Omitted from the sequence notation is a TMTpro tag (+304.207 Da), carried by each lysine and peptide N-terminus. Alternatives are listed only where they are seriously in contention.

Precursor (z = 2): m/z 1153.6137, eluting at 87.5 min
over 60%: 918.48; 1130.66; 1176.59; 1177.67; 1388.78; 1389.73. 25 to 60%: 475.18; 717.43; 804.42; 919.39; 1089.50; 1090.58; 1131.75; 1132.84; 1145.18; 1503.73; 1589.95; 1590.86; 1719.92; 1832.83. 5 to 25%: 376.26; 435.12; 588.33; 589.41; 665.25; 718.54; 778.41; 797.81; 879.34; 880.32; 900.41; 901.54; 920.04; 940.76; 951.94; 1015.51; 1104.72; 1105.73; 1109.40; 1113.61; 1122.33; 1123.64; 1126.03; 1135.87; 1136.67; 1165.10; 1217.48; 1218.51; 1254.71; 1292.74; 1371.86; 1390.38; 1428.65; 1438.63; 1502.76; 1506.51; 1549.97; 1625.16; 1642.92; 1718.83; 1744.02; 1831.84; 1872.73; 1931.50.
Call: AVLESNPDSPITITEPYR [0.99]
Mods: only the fixed ones; Calculated monoisotopic mass: 2305.2126 Da; Precursor mass error: +0.1 ppm; Matched intensity: 56%; Cleavages seen: 13 of 17; Residues whose order the peaks leave open: P10-I11, T14-E15, P16-R18
Ions assigned: {"376.26": "b1", "435.12": "y3", "475.18": "b2", "588.33": "b3", "665.25": "y5", "717.43": "b4", "718.54": "b4 13C", "778.41": "y6", "804.42": "b5", "879.34": "y7", "900.41": "b6-H2O", "918.48": "b6", "919.39": "b6 13C", "1015.51": "b7", "1089.50": "y9", "1090.58": "y9 13C", "1113.61": "b8-NH3", "1130.66": "b8", "1131.75": "b8 13C", "1176.59": "y10", "1177.67": "y10 13C", "1217.48": "b9", "1388.78": "y12", "1502.76": "y13", "1589.95": "y14", "1718.83": "y15", "1831.84": "y16"}

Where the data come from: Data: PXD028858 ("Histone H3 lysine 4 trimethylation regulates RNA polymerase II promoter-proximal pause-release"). The sample under study is from Mus musculus. The sample: strain: E14 embryonic stem cells, DPY30-mAID; material: cells; extract: immunoprecipitate; mixed conditions: vehicle (DMSO) 0 h and auxin 8 h; anti-RNA polymerase II and IgG control pull-downs. Digested with trypsin. Acquired on Orbitrap Fusion Lumos with CID. The fragment scans are low resolution (about ±0.5 m/z).